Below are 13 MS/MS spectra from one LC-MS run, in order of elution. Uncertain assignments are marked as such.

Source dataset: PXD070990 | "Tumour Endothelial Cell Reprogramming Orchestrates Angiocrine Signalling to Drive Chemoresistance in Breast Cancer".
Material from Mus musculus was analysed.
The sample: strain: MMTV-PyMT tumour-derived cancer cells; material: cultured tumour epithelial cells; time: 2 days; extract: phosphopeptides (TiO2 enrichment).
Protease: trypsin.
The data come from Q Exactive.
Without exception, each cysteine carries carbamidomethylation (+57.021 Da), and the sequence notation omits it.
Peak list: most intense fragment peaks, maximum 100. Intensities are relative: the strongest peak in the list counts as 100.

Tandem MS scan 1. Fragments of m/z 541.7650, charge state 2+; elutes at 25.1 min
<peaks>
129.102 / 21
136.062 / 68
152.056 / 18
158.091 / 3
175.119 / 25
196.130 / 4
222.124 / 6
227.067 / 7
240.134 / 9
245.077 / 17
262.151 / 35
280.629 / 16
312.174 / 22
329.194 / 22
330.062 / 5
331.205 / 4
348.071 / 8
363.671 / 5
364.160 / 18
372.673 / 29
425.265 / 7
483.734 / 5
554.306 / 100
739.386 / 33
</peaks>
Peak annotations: y1 = 175.119, y3 = 329.194, y5 = 554.306, y7 = 739.386, b2 = 245.077, y1-NH3 = 158.091, b2-H2O = 227.067
Best hit: EDVGQPQPGR, probable
Molecular formula: C44H71N15O17 | Calculated mass: 1081.5152 Da | Taxon: Mus musculus | Neutral mass: 1081.515 Da

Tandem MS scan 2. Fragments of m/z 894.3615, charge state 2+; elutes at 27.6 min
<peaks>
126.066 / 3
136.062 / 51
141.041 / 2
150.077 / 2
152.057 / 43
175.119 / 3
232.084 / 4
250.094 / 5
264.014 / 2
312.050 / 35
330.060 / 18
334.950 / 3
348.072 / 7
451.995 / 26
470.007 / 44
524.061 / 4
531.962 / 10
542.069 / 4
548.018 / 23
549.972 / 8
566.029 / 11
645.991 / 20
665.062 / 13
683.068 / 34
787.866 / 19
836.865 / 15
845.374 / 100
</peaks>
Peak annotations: nothing assigned
Best hit: no confident match
Neutral mass: 1786.708 Da

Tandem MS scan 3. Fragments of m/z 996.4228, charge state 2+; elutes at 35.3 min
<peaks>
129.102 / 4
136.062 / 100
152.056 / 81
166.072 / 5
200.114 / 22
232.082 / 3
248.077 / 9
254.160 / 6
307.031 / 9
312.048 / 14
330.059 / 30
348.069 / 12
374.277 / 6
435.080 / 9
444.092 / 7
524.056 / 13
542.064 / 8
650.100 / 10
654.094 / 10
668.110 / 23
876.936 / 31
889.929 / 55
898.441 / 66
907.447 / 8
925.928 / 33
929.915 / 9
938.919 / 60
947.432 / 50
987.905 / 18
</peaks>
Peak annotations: nothing assigned
Best hit: none found
Neutral mass: 1990.831 Da

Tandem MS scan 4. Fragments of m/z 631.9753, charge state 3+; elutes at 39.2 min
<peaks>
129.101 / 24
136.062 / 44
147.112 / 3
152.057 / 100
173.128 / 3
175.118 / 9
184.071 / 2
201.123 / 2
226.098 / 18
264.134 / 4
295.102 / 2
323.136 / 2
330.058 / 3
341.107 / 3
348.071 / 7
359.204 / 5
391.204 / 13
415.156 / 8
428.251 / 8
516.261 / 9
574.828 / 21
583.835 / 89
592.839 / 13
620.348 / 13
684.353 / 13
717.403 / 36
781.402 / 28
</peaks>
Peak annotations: y1 = 175.118, y4 = 516.261, y6 = 684.353, y7 = 781.402, y7^2 = 391.204, b4 = 415.156, y6-CH4SO = 620.348, y7-CH4SO = 717.403, y7-CH4SO^2 = 359.204, b3-NH3 = 341.107
Best hit: (+42.01)-SNNGVDIQDKPPAPPM(+15.99)R, probable
Molecular formula: C79H128N24O28S | Calculated mass: 1892.9051 Da | Taxon: Mus musculus | Neutral mass: 1892.904 Da

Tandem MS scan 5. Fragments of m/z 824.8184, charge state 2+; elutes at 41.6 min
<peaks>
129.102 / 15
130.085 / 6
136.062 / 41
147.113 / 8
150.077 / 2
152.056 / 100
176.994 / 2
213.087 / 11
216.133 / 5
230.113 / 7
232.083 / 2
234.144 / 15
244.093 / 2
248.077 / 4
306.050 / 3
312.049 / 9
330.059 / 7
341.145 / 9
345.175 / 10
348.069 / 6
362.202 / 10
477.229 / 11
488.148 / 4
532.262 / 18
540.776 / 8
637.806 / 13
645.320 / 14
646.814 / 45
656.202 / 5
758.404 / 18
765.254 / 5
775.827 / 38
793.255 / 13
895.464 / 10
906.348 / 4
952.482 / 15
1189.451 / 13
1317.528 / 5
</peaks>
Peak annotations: nothing assigned
Best hit: none found
Neutral mass: 1647.622 Da

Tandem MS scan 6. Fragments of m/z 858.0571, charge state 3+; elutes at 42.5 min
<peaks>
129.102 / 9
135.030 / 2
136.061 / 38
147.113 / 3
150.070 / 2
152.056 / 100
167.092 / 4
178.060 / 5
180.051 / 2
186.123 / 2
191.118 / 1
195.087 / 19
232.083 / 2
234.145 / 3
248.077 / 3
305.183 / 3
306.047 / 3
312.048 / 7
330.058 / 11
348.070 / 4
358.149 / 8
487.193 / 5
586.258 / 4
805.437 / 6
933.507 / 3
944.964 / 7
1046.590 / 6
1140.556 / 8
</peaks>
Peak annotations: y1 = 147.113, y2 = 234.145, y3 = 305.183, y9 = 805.437, y10 = 933.507, y11 = 1046.590, b2 = 195.087, b3 = 358.149, b4 = 487.193, b5 = 586.258, y1-H2O = 129.102, y20-H3PO4^2 = 944.964, y23-H3PO4^2 = 1140.556, a2 = 167.092
Best hit: GHYEVTGS(+79.97)DDEAGKLQGSGVSLASK, uncertain or GHYEVT(+79.97)GSDDEAGKLQGSGVSLASK, outside chance
Taxon: Mus musculus | Neutral mass: 2571.149 Da

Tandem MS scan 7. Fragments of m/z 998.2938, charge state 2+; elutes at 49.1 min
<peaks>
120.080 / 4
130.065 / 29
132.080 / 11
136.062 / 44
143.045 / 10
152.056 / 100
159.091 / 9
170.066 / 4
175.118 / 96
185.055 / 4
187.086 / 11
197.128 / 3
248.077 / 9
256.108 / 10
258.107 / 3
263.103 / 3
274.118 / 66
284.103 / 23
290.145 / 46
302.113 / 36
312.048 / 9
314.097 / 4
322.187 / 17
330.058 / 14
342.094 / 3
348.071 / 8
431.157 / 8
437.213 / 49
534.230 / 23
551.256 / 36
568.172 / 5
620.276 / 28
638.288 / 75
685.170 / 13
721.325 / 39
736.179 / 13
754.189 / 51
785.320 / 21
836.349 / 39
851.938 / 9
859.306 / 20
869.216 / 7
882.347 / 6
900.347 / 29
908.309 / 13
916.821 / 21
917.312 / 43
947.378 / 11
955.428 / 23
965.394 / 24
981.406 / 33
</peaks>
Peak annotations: nothing assigned
Best hit: unknown
Neutral mass: 1994.573 Da

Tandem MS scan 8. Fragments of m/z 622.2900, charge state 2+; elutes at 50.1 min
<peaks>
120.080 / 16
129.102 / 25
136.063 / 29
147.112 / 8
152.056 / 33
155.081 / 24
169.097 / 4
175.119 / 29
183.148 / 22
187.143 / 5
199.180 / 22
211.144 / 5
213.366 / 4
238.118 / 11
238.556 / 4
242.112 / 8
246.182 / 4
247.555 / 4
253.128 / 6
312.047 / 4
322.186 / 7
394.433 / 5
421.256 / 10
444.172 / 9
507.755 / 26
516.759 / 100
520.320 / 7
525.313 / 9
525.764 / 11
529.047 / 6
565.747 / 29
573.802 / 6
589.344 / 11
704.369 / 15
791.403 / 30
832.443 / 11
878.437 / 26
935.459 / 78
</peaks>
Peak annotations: y1 = 175.119, y2 = 322.186, y3 = 421.256, y4 = 520.320, y10^2 = 565.747, b2 = 211.144, y5-H3PO4 = 589.344, y6-H3PO4 = 704.369, y7-H3PO4 = 791.403, y8-H3PO4 = 878.437, y9-H3PO4 = 935.459, y10-H3PO4^2 = 516.759, a2 = 183.148, internal-PG = 155.081, internal-PGS = 242.112, internal-PGSSD = 444.172, Imm-F = 120.080
Best hit: LPGSSDS(+79.97)VVFR, probable
Molecular formula: C51H83N14O20P | Calculated mass: 1242.5646 Da | Taxon: Mus musculus | Neutral mass: 1242.565 Da

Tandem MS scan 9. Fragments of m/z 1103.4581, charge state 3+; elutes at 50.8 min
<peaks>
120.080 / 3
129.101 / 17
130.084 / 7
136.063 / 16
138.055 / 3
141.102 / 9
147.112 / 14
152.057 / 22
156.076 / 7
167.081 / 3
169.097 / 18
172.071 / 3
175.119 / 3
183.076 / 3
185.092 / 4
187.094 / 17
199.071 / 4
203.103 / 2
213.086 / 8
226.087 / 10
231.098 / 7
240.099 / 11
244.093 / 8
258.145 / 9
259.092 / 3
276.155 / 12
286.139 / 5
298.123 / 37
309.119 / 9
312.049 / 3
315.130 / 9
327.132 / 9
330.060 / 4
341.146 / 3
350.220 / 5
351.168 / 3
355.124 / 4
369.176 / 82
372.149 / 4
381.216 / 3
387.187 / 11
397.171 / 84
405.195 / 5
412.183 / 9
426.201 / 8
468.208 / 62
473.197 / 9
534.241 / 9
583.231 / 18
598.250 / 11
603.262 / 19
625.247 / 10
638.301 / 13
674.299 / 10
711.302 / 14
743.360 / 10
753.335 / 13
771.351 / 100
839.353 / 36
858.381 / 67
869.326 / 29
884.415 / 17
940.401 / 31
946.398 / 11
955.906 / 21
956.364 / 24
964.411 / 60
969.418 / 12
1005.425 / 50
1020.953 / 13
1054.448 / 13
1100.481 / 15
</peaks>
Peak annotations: y1 = 147.112, y2 = 276.155, y3 = 405.195, y3^2 = 203.103, y4 = 534.241, y7 = 869.326, y8 = 956.364, b2 = 183.076, b4 = 397.171, b5 = 468.208, b6 = 583.231, b7 = 711.302, b8 = 839.353, b9 = 940.401, y1-H2O = 129.101, y1-NH3 = 130.084, y2-H2O = 258.145, y3-H2O = 387.187, y5-H3PO4 = 603.262, y6-H3PO4 = 674.299, y7-H3PO4 = 771.351, y8-H3PO4 = 858.381, y10-H3PO4 = 1100.481, y18-H3PO4^2 = 964.411, y19-H3PO4^2 = 1020.953, a4 = 369.176, internal-PA-CO = 141.102, internal-SP-H2O = 167.081, internal-PA = 169.097, internal-NG = 172.071, internal-SP = 185.092, internal-TE-H2O = 213.086, internal-TE = 231.098, internal-DQ = 244.093, internal-EE = 259.092, internal-ADV = 286.139, internal-ADQ = 315.130, internal-DQQ = 372.149, internal-PAEN = 412.183, internal-DQQT = 473.197, internal-PAENGE = 598.250
Best hit: (-17.03)-QADVADQQTTELPAENGETENQSPAS(+79.97)EEEK, secure
Molecular formula: C130H203N36O63P | Calculated mass: 3307.3525 Da | Taxon: Mus musculus | Neutral mass: 3307.352 Da

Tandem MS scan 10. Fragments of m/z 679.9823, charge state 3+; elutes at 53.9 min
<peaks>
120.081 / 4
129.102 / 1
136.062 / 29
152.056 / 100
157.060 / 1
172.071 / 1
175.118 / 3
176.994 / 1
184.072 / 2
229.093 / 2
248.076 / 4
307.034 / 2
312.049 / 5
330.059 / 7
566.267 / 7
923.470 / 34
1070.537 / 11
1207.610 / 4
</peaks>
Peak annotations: y1 = 175.118, y4 = 566.267, y7 = 923.470, y8 = 1070.537, b3 = 229.093, Imm-F = 120.081
Best hit: GGNSNGALCHFPFLYNNR, probable
Molecular formula: C89H128N28O26S | Calculated mass: 2036.9275 Da | Taxon: Mus musculus | Neutral mass: 2036.925 Da

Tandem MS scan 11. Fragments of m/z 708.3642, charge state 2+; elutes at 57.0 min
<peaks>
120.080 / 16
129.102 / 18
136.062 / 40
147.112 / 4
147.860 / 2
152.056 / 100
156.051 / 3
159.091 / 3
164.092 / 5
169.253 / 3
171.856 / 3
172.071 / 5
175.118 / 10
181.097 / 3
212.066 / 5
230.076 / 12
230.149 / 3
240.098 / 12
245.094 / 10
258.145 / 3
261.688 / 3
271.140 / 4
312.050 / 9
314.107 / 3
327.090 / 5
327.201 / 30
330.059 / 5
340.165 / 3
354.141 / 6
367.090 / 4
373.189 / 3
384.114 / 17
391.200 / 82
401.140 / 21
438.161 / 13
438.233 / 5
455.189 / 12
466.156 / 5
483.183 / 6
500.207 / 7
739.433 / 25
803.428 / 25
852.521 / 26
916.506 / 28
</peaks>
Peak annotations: y1 = 147.112, y3 = 391.200, y7 = 803.428, y8 = 916.506, b2 = 230.076, b4 = 401.140, b5 = 500.207, y1-H2O = 129.102, y2-CH4SO = 230.149, y3-CH4SO = 327.201, y3-H2O = 373.189, y7-CH4SO = 739.433, b2-H2O = 212.066, b3-NH3 = 327.090, b4-NH3 = 384.114, b5-NH3 = 483.183, internal-NGV = 271.140
Best hit: DNNGVIGLLEPM(+15.99)K, probable
Molecular formula: C60H102N16O21S | Calculated mass: 1414.7126 Da | Taxon: Mus musculus | Neutral mass: 1414.714 Da

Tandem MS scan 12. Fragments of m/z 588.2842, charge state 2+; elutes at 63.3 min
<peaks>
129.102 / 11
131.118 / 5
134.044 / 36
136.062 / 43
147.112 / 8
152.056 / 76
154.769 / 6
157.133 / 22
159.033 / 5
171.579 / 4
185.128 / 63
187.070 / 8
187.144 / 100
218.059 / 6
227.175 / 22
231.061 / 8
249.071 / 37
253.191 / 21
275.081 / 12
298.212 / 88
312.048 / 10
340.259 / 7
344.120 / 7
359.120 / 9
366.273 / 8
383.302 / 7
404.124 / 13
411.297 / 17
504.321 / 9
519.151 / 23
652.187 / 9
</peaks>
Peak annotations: y1 = 134.044, y2 = 249.071, y6 = 652.187, b2 = 185.128, b3 = 298.212, b4 = 411.297, y2-H2O = 231.061, a2 = 157.133, a4 = 383.302, internal-GE = 187.070, internal-CG = 218.059, internal-LL = 227.175, internal-CGG = 275.081, internal-LLL = 340.259, internal-GGED = 359.120, internal-CGGE = 404.124
Best hit: ALLLLCGGEDD, probable
Molecular formula: C49H82N12O19S | Calculated mass: 1174.5540 Da | Taxon: Mus musculus | Neutral mass: 1174.554 Da

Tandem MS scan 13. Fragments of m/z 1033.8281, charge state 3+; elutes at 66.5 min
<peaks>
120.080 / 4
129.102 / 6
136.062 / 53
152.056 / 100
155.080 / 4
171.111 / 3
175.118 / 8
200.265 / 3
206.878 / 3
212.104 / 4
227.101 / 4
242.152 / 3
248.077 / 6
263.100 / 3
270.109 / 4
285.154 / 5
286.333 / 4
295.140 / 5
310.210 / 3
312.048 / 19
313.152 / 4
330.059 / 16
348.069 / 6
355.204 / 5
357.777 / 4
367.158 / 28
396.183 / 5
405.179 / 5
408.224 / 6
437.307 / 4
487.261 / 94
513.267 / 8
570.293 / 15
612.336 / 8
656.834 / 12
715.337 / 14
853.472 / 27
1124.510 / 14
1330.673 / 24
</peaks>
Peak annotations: y1 = 175.118, y5 = 487.261, b2 = 171.111, b6 = 513.267, b7 = 612.336, b9 = 853.472, y6-H3PO4 = 570.293, y14-H3PO4 = 1330.673, internal-PGG = 212.104, internal-PGD = 270.109, internal-GVQ = 285.154, internal-TPGG = 313.152, internal-PPGD = 367.158, Imm-F = 120.080
Best hit: VALGDGVQLPPGDYSTTPGGTLFSTT(+79.97)PGGTR, favoured or VALGDGVQLPPGDYSTTPGGTLFS(+79.97)TTPGGTR, outside chance
Taxon: Mus musculus | Neutral mass: 3098.462 Da